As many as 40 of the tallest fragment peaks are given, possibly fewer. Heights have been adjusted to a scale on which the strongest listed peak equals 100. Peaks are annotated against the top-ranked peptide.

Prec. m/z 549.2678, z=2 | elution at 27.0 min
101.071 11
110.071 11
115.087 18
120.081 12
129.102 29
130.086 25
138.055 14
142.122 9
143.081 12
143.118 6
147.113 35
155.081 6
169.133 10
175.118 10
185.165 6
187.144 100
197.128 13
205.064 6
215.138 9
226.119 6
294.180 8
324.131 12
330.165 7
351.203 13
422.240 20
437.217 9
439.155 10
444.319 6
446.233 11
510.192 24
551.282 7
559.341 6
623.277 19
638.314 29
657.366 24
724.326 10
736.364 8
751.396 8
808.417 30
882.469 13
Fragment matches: 115.087 = a2; 120.081 = immonium F; 129.102 = y1-H2O; 130.086 = y1-NH3; 143.081 = b2; 147.113 = y1; 226.119 = b3-CH4SO; 294.180 = y2; 351.203 = y3; 422.240 = y4; 551.282 = y5; 638.314 = y6; 751.396 = y7; 808.417 = y8
Candidate sequences:
#1 AAM(+15.99)GLSEAGFK 99%
Modified residues: oxidation on M3; Elemental formula: C47H76N12O16S; Calculated mass: 1096.5223 Da; Precursor mass error: -1.1 ppm; Bonds covered: 9 of 10; Species: Phaeodactylum tricornutum; Measured neutral mass: 1096.521 Da; Order taken from the database: none
Probable co-eluting peptide: TIDAHDALLK (2+, m/z 548.80): 215.138 = b2; 330.165 = b3; 444.319 = y4; 559.341 = y5; 724.326 = b7; 882.469 = y8

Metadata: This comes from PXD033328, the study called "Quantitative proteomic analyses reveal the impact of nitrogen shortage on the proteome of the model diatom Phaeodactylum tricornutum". The biological source of the sample is Phaeodactylum tricornutum. Sample conditions: strain: Pt1 CCMP2561; material: cells; time: 7 days. Proteolysis: trypsin. Instrument used: Q Exactive HF. Fragmentation used: HCD.